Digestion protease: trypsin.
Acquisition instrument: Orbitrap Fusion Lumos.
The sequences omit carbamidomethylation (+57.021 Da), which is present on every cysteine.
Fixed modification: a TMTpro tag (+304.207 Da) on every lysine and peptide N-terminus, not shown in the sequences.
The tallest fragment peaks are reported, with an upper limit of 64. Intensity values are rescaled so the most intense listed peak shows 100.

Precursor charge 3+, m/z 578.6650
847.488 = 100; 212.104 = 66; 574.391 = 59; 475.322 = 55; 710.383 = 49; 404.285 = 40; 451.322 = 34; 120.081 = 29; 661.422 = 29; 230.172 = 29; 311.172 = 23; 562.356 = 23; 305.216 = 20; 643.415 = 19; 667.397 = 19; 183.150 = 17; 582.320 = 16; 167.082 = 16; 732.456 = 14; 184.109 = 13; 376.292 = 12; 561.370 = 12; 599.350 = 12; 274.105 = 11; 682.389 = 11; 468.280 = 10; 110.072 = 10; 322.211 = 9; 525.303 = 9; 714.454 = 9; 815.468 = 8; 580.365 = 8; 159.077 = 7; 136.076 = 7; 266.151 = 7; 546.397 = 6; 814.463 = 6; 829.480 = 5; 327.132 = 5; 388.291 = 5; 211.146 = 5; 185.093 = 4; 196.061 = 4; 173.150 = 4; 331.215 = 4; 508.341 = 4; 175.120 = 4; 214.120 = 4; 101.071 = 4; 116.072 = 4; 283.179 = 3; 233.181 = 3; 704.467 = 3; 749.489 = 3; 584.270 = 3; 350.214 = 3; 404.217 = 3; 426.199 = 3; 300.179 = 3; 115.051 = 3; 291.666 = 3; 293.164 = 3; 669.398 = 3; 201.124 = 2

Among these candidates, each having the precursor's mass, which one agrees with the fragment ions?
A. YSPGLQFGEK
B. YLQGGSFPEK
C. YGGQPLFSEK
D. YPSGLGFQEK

Answer: C, YGGQPLFSEK.

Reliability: 99%
Matched peaks: 101.071 = imm(Q); 120.081 = imm(F); 136.076 = imm(Y); 305.216 = intact tag; 451.322 = y1; 468.280 = b1; 525.303 = b2; 562.356 = y2-H2O; 580.365 = y2; 582.320 = b3; 667.397 = y3; 682.389 = a4; 710.383 = b4; 814.463 = y4